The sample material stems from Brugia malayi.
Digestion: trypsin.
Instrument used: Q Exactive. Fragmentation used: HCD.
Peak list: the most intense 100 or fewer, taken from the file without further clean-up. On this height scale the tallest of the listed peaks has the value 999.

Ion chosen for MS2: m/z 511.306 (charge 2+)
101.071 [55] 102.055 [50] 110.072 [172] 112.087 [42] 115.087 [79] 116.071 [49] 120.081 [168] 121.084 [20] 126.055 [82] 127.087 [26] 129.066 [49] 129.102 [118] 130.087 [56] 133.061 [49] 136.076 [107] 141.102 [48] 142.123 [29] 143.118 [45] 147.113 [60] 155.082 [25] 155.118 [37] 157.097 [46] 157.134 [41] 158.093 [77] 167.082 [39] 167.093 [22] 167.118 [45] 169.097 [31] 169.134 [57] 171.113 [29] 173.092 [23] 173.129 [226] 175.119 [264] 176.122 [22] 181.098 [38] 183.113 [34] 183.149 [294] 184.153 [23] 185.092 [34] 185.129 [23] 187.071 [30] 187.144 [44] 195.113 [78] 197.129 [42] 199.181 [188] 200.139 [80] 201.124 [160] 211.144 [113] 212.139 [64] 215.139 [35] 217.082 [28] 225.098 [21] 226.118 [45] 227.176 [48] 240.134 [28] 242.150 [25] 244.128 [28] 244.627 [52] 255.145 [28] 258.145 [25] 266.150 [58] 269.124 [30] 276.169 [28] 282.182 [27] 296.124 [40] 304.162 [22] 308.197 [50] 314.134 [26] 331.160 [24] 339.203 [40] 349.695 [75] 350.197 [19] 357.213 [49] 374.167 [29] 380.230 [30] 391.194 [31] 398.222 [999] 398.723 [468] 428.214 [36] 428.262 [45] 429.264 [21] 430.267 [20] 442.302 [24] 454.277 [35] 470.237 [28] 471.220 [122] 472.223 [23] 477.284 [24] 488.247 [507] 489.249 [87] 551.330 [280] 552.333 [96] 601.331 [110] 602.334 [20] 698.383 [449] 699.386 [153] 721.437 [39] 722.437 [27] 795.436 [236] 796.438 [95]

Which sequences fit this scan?
LIPPLPSER
P(correct): 99%

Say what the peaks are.
398.222 = y7^2+, 488.247 = y4, 398.723 = y7^2+ isotope, 698.383 = y6, 183.149 = int IP-CO, 175.119 = y1, 795.436 = y7, 199.181 = a2, 699.386 = y6 isotope, 471.220 = y4-NH3, 211.144 = int IP, 601.331 = y5, 796.438 = y7 isotope, 489.249 = y4 isotope, 195.113 = int PP, 158.093 = y1-NH3, 349.695 = y6^2+, 244.627 = y4^2+, 102.055 = imm E, 308.197 = int IPP, 227.176 = b2, 157.097 = int PS-CO, 167.118 = int PP-CO, 112.087 = imm R-NH3, 296.124 = int PSE-H2O, 167.082 = int PS-H2O, 185.092 = int PS, 391.194 = y3, 374.167 = y3-NH3, 217.082 = int SE, 470.237 = y4-H2O, 314.134 = int PSE, 472.223 = y4-NH3 isotope, 184.153 = int IP-CO isotope, 176.122 = y1 isotope, 304.162 = y2, 602.334 = y5 isotope, 350.197 = y6^2+ isotope

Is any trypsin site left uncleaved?
None present.